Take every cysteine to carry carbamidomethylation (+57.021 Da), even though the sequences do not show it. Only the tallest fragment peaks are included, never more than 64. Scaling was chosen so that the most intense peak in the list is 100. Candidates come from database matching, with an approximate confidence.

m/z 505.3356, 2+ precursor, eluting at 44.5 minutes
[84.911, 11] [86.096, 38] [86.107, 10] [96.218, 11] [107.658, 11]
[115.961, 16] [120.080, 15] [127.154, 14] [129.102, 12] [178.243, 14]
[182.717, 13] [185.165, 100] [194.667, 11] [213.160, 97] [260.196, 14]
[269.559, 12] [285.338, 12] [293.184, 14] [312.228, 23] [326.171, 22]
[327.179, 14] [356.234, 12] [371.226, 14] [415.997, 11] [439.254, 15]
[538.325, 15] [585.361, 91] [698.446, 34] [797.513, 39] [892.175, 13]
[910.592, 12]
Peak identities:
* 185.165 = a2
* 213.160 = b2
* 585.361 = y5
* 797.513 = y7
* 86.096 = L/I immonium
* 698.446 = y6
* 312.228 = b3
* 326.171 = int PVE
* 439.254 = int IPVE
* 260.196 = y2
* 293.184 = y5²⁺
* 371.226 = y3-H2O
* 910.592 = y8
* 129.102 = y1-H2O
Top hit: VLVIPVELK
ID confidence: almost certain
PTMs: none
Formula: C49H88N10O12
Precursor error: -1.7 ppm
Matched intensity: 71%
Backbone bonds with an ion: 5 of 8
Observed mass: 1008.657 Da
Order not fixed by the main ion series: P5-E7, L8-K9

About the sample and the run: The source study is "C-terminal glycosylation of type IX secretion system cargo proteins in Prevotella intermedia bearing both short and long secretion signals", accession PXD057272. Species of origin: Prevotella intermedia ATCC 25611 = DSM 20706. Sample details: strain: ATCC 25611; medium: brain-heart infusion and tryptic soy broth with hemin, vitamin K and cysteine; time: 24 h growth. Digestion protease: trypsin. Spectra from Orbitrap Fusion Lumos.